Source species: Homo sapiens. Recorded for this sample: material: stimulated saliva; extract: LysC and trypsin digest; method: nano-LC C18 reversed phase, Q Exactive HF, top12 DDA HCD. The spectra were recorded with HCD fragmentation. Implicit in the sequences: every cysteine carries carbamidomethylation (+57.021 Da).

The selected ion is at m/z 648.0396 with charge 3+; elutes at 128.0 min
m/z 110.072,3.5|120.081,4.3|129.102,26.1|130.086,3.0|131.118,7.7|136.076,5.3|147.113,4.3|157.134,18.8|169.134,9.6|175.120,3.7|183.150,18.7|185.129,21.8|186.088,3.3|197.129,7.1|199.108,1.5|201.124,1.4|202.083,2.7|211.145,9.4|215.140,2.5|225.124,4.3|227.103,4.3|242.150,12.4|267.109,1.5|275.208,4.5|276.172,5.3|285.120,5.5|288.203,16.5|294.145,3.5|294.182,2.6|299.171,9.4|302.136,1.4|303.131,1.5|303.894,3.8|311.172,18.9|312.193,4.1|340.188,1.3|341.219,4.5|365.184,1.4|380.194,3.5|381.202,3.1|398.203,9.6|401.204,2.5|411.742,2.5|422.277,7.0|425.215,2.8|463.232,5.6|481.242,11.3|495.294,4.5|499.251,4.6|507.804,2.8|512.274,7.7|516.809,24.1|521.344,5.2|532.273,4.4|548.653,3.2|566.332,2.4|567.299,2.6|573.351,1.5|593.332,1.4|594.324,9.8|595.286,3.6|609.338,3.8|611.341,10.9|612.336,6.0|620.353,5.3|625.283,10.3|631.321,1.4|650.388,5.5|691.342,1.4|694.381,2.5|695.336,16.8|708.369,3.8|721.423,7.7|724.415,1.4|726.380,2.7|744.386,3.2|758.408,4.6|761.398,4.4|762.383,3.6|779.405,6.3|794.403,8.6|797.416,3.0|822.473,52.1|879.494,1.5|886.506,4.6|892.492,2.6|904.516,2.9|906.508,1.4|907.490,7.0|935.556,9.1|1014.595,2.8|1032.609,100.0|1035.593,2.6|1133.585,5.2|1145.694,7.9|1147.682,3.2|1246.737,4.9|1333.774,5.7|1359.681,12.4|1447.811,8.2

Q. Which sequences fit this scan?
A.
#1 IANPVNSTIPITAEVFKK (0.99)

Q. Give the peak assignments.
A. immonium F (120.081); y1-H2O (129.102); y1-NH3 (130.086); y1 (147.113); a2 (157.134); int. PV-CO (169.134); int. IP-CO (183.150); b2 (185.129); int. AN (186.088); int. PV (197.129); int. NS (202.083); int. IP (211.145); int. TI (215.140); y2 (275.208); int. FK (276.172); int. NST-H2O (285.120); int. TIP-H2O (294.182); b3 (299.171); int. TAE (302.136); int. NST (303.131); int. NPV (311.172); int. TIP (312.193); int. PVNS (398.203); int. TAEV (401.204); y7 2+ (411.742); y3 (422.277); int. NPVN (425.215); b5 (495.294); int. PVNST (499.251); y9-H2O 2+ (507.804); int. PITAE (512.274); y9 2+ (516.809); y4 (521.344); y15 3+ (548.653); y10 2+ (573.351); b6 (609.338); int. PITAEV (611.341); int. PVNSTI (612.336); y5 (650.388); y6 (721.423); y13 2+ (724.415); b8-H2O (779.405); b8 (797.416); y7 (822.473); y16 2+ (879.494); b9-H2O (892.492); y17-NH3 2+ (906.508); y8 (935.556); y9-H2O (1014.595); y9 (1032.609); y10 (1145.694); y11 (1246.737); y12 (1333.774); y13 (1447.811)